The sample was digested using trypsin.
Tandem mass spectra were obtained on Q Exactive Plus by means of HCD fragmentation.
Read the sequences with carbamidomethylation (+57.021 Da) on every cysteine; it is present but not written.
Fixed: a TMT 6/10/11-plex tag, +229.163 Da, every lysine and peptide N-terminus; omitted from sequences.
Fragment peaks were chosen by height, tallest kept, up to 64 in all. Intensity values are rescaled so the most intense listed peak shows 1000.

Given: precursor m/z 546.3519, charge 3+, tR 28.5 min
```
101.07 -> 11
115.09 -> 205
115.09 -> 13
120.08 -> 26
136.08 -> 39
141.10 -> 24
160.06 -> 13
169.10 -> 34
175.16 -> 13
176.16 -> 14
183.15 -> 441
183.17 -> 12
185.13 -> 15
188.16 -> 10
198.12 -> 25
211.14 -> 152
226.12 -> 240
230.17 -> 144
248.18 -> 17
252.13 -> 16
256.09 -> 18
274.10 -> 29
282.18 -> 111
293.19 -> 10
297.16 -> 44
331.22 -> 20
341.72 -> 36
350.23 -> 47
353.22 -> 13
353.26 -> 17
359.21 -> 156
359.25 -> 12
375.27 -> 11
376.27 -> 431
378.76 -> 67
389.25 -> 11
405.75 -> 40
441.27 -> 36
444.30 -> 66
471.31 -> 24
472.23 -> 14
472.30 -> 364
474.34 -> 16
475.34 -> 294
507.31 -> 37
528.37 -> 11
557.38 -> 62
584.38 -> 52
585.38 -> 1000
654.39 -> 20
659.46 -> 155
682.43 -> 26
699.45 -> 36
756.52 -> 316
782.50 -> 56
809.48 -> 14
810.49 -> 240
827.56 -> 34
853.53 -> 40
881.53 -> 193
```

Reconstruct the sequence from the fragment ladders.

The precursor ion at m/z 546.3519 carries charge 3+, so its neutral mass is 1636.034 Da.

y ladder from the C-terminus, baseline water + proton = 19.018:
y1 376.27: +357.25 = K(+229.16)
y2 475.34: +99.07 = V
y4 659.46: +184.12 = a gap, perhaps A + L/I
y5 756.52: +97.06 = P
y6 827.56: +71.04 = A
Between the last y ion and the whole peptide (MH+): 809.48 = unidentified residues

b-ion series, N-terminus onward, starting at 1.007 (a proton):
b1 359.21: +358.20 = E with the terminal +229.16
b2 472.30: +113.09 = L/I
b3 585.38: +113.08 = L/I
b4 682.43: +97.05 = P
b5 810.49: +128.06 = Q
b6 881.53: +71.04 = A

Partial sequence: ELLPQAP<184.12>VK. L stands for leucine or isoleucine, which have the same mass.

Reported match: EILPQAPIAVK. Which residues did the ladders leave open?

- IA: calculated 184.121, observed 184.12
Whole peptide: calculated 1636.033 Da, measured 1636.034.

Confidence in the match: confident, 99%
Peak annotations: {"immonium Q": 101.07, "int AP-CO": 141.10, "int AP": 169.10, "int LP-CO": 183.15, "int IA": 185.13, "int PQ-CO": 198.12, "int LP": 211.14, "int PQ": 226.12, "intact tag": 230.17, "int API": 282.18, "int PQA": 297.16, "a1+": 331.22, "int APIA": 353.22, "b1+": 359.21, "y1+": 376.27, "y5++": 378.76, "y9+++": 389.25, "a2+": 444.30, "b2+": 472.30, "y2+": 475.34, "y3-H2O+": 528.37, "a3+": 557.38, "b3+": 585.38, "y4+": 659.46, "b4+": 682.43, "y5+": 756.52, "a5+": 782.50, "b5+": 810.49, "y6+": 827.56, "a6+": 853.53, "b6+": 881.53}